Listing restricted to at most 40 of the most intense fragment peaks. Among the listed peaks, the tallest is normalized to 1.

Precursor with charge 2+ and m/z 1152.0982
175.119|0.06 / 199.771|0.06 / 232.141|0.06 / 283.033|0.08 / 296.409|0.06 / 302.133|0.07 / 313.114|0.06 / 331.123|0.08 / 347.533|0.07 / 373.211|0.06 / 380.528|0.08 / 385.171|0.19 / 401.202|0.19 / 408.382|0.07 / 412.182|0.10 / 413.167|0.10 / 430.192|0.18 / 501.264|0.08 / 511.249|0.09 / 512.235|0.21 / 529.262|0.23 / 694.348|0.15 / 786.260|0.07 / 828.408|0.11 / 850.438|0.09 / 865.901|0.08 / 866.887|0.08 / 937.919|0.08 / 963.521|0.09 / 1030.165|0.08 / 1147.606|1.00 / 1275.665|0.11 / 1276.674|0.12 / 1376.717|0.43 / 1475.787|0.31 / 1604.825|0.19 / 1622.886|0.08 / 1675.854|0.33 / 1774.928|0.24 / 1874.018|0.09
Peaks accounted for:
y1+: 175.119
y2+: 232.141
int SDV: 302.133
b3-H2O+: 313.114
b3+: 331.123
int SDVV: 401.202
b4-H2O+: 412.182
b4-NH3+: 413.167
b4+: 430.192
a5+: 501.264
b5-H2O+: 511.249
b5-NH3+: 512.235
b5+: 529.262
y6+: 694.348
b8+: 828.408
y8+: 850.438
y9+: 963.521
y11+: 1147.606
y12+: 1275.665
y12+ isotope: 1276.674
y13+: 1376.717
y14+: 1475.787
y15+: 1604.825
y16+: 1675.854
y17+: 1774.928
y18+: 1874.018
Peptide matches:
- QSDVVVAEVTQPSLGVGYELGR (confident)
Modifications: none; Calculated mass: 2302.1805 Da; Precursor mass error: +0.6 ppm; Explained intensity: 81%; From protein: 2'-deoxynucleoside 5'-phosphate N-hydrolase 1 (DNPH1, A0A671Y4A6); Position in protein: 80-101; Precursor neutral mass: 2302.182 Da

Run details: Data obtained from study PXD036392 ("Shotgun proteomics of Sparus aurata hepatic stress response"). The sample was taken from Sparus aurata. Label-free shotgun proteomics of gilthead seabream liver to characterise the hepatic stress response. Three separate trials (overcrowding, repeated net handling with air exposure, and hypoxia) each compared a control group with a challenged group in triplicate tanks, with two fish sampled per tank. The sample: material: liver; trial: net handling; time: 45 days. Proteolysis: trypsin. The experiment used Q Exactive as its mass spectrometer.